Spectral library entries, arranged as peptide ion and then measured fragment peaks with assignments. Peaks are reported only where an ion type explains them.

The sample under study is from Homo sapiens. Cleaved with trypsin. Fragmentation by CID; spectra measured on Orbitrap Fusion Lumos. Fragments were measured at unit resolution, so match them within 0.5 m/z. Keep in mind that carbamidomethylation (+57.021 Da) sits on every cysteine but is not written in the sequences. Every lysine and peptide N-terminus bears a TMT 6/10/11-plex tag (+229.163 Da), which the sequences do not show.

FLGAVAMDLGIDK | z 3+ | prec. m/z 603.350
[1034.59, 9.8] b8
[788.56, 10.0] b6
[717.47, 26.1] b5
[716.56, 18.2] y12^2+
[661.46, 20.6] y4
[659.52, 67.7] b11^2+
[596.32, 12.6] y9^2+
[574.45, 40.1] b9^2+
[517.93, 21.4] b8^2+
[491.32, 40.3] y2
[490.36, 29.1] b2
[460.46, 11.2] b7^2+
[376.33, 100.0] y1
ID confidence: 99%

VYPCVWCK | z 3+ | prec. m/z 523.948
[849.55, 47.6] b5 13C
[848.51, 88.7] b5
[749.49, 19.4] b4
[723.36, 31.5] y3 13C
[722.39, 56.0] y3
[537.35, 32.0] y2 13C
[536.36, 100.0] y2
[491.33, 40.3] y5^2+
[424.69, 51.4] b5^2+
[411.26, 32.2] y4^2+
[377.38, 31.2] y1 13C
[376.31, 92.0] y1
[375.36, 21.2] b4^2+
ID confidence: 98%

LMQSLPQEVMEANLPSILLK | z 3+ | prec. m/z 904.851
[1813.88, 13.3] b14 or y14
[1387.72, 7.7] b10 13C
[1386.81, 9.1] b10
[1256.69, 19.2] b9 13C
[1255.69, 37.5] b9
[1169.43, 36.5] b19^2+
[1157.70, 8.7] b8 13C
[1156.66, 17.2] b8
[1127.79, 9.9] y8 13C
[1126.77, 16.7] y8
[1112.89, 39.2] b18^2+
[1047.39, 39.2] b17-18^2+ or y17-18^2+
[1028.71, 6.4] b7 13C
[1027.66, 8.3] b7
[1012.53, 28.6] y16^2+
[900.63, 10.8] y6 13C
[899.67, 81.0] y6
[881.65, 25.2] y6-18 or b6-18
[851.25, 12.7] b13^2+
[802.55, 100.0] b5 or y5
[794.11, 31.7] b12^2+
[784.51, 15.7] b5-18 or y5-18
[758.66, 19.9] b11^2+
[715.62, 9.4] y4
[694.11, 15.3] b10^2+
[689.48, 12.0] b4
[628.57, 36.0] b9^2+
[603.46, 13.8] y3 13C
[602.51, 59.1] y3
[579.04, 11.8] b8^2+
[490.41, 6.8] y2 13C
[489.42, 41.7] y2
[450.50, 12.0] y6^2+ or b6^2+
[377.32, 9.3] y1 13C
[376.32, 41.1] y1
ID confidence: 99%

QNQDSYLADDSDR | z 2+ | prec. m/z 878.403
[1581.66, 16.0] b12
[1379.64, 29.4] b10
[1264.63, 52.9] b9
[1078.49, 16.6] b7
[1041.43, 100.0] y9
[965.56, 19.0] b6
[802.30, 13.9] b5
[715.33, 98.9] b4
[678.24, 10.9] y6
[600.44, 13.6] b3
[493.34, 11.9] y4 13C
[492.33, 79.8] y4
[359.26, 16.0] y3-18
[358.28, 12.1] b1
ID confidence: 99%